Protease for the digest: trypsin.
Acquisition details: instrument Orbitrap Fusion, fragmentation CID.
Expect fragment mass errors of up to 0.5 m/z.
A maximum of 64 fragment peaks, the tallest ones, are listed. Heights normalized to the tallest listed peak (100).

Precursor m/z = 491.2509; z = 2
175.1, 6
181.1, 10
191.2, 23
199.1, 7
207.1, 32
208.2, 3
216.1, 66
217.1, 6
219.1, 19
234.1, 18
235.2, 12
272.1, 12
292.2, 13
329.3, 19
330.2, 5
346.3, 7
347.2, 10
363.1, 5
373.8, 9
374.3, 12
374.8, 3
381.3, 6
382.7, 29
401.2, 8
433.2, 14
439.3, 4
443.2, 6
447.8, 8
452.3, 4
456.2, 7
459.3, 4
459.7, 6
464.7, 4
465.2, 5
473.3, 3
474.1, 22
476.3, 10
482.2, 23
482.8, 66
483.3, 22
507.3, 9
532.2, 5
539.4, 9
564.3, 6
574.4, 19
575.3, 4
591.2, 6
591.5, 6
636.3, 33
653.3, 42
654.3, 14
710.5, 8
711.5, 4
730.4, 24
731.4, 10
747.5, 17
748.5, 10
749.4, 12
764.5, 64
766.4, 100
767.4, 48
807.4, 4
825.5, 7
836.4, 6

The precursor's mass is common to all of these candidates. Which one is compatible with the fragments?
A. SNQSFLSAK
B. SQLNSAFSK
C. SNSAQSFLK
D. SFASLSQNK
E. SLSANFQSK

Candidate B.

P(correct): 99%
Fragment ions: [(766.4, "y(7)"), (216.1, "b(2)"), (767.4, "y(7) 13C"), (653.3, "y(6)"), (636.3, "y(6)-NH3"), (730.4, "b(7)-H2O"), (482.2, "prec-H2O 2+"), (329.3, "b(3)"), (234.1, "y(2)"), (654.3, "y(6) 13C"), (749.4, "y(7)-NH3"), (731.4, "b(7)-H2O 13C"), (539.4, "y(5)"), (447.8, "y(8) 2+"), (199.1, "b(2)-NH3"), (381.3, "y(3)"), (443.2, "b(4)"), (452.3, "y(4)"), (807.4, "a(8)")]